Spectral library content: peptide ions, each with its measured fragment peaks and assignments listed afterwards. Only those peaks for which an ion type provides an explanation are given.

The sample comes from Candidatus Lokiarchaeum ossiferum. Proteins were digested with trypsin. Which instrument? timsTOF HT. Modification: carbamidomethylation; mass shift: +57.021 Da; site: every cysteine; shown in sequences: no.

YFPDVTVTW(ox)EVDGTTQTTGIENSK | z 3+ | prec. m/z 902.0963
- 283.14,45 <a2>
- 311.14,18 <b2>
- 348.18,24 <y3>
- 477.23,61 <y4>
- 489.25,13 <y9++>
- 512.27,15 <internal PDVTV>
- 530.76,12 <y10-H2O++>
- 539.77,32 <y10++>
- 590.31,31 <y5>
- 594.30,20 <a5>
- 613.32,20 <internal PDVTVT>
- 618.81,32 <y12++>
- 622.28,48 <b5>
- 647.34,100 <y6>
- 667.32,20 <y13-H2O++>
- 705.33,10 <b6-H2O>
- 723.33,30 <b6>
- 725.85,16 <y14++>
- 748.38,86 <y7>
- 790.37,11 <y15++>
- 804.40,26 <b7-H2O>
- 822.40,60 <b7>
- 849.43,82 <y8>
- 882.41,66 <y16-H2O++>
- 896.43,39 <parent-NH3+++>
- 905.44,30 <b8-H2O>
- 923.45,67 <b8>
- 941.94,44 <y17++>
- 960.47,17 <y9-NH3>
- 977.49,48 <y9>
- 1041.99,19 <y19++>
- 1078.53,54 <y10>
- 1188.56,32 <y22-H2O++>
- 1197.57,56 <y22++>
- 1236.61,11 <y12>
- 1351.64,16 <y13>
Probability: 0.90